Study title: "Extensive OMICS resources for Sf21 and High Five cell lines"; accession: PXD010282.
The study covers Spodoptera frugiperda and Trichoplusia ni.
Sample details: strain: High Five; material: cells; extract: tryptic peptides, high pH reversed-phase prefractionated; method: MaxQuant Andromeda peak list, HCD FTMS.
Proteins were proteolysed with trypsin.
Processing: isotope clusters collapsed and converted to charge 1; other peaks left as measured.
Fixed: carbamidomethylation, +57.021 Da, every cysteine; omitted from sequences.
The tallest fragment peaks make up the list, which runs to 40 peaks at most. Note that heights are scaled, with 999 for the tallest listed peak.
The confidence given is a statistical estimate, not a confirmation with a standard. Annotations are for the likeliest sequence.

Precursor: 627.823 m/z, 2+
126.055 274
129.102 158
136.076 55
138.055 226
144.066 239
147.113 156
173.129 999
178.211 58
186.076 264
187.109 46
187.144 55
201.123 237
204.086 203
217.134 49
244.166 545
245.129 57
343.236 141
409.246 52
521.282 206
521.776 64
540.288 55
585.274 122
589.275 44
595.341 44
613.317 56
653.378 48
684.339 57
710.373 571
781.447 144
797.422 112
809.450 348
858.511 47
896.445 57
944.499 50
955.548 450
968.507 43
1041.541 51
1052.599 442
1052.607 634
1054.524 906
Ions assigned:
- y1, 147.113
- y3, 409.246
- y4, 540.288
- y5, 653.378
- y7, 896.445
- y9, 1054.524
- b2, 201.123
- y1-H2O, 129.102
- a2, 173.129
- Y immonium, 136.076
Putative IDs:
1. TVSADQLMYVK: 0.99
Modifications: none; Elemental formula: C55H91N13O18S; Theoretical neutral mass: 1253.6326 Da; Matched intensity: 33%; Bond coverage: 6 of 10; Measured neutral mass: 1253.631 Da